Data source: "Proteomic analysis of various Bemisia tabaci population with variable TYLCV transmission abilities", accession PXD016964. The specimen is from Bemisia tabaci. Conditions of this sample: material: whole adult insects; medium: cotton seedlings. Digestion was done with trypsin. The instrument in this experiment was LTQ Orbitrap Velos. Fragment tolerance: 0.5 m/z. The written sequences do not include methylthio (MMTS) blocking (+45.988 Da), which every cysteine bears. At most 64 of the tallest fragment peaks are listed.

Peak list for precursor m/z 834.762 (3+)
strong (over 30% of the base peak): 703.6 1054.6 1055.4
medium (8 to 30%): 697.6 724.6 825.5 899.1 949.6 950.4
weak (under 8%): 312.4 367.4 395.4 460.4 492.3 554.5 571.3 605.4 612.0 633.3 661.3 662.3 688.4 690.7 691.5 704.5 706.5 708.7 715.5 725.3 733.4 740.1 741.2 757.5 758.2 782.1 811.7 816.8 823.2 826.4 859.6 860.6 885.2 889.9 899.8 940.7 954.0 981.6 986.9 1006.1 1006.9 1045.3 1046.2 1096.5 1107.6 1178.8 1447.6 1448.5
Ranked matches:
  [Gln->pyro-Glu]-QGLLPLTFSDPKDYDKIQPTDK	secure
Monoisotopic mass: 2501.2690 Da; Explained intensity: 69%; Cleavages seen: 9 of 21; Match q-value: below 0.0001; Precursor neutral mass: 2501.264 Da
Fragment assignments:
460.4,y4+
724.6,y12++
782.1,y13++
899.1,y15++
949.6,y16++
1006.1,y17++
1054.6,y18++
703.6,y18+++
741.2,y19+++
395.4,b4+
1178.8,b21++
715.5,y12-H2O++
825.5,y14++ or a8+